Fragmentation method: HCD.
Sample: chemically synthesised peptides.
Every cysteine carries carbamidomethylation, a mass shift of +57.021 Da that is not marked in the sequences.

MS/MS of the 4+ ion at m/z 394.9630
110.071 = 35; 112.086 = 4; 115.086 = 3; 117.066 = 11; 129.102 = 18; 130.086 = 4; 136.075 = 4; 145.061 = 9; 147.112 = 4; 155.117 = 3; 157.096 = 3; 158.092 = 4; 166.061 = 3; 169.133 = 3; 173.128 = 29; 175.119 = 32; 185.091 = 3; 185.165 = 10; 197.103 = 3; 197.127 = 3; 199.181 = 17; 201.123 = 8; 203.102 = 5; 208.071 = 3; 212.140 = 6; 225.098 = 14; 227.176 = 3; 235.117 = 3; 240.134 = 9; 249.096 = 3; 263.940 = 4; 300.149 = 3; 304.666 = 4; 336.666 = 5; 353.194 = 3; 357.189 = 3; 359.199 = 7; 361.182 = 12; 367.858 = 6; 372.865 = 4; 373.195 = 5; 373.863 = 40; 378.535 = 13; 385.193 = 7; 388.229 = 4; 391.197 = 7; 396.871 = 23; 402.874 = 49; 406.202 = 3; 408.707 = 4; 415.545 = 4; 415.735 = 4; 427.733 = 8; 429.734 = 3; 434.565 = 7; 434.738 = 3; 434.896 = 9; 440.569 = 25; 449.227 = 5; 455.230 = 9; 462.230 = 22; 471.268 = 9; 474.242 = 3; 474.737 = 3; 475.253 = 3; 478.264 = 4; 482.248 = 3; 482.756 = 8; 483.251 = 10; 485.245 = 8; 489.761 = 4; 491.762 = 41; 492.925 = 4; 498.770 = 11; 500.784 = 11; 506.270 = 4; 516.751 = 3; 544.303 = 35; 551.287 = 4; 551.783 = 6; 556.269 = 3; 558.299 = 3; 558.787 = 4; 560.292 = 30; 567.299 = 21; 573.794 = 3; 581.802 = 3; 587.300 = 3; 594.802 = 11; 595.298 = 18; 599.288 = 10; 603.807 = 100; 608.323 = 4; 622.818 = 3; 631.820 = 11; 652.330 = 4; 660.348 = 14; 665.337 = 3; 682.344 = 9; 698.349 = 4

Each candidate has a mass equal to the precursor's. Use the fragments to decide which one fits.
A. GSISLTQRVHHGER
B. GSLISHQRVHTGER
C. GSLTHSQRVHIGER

B
The matched b and y ions number 8 for A, 15 for B and 7 for C.

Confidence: very strong
Fragment ions:
ion	m/z
y1	175.119
y3	361.182
y4	462.230
y5	599.288
y5^2	300.149
y7^2	427.733
y8^2	491.762
y9^2	560.292
y9^3	373.863
y10^2	603.807
y10^3	402.874
y11^2	660.348
y11^3	440.569
y12^3	478.264
b2	145.061
y1-17	158.092
y8-18^2	482.756
y8-17^2	483.251
y9-18^2	551.287
y9-17^2	551.783
y10-18^2	594.802
y10-17^2	595.298
b3-18	240.134
a2	117.066
internal-SL-28	173.128
internal-SH-28	197.103
internal-LI-28	199.181
internal-SL	201.123
internal-SH	225.098
internal-LI	227.176
immonium H	110.071
immonium R-17	112.086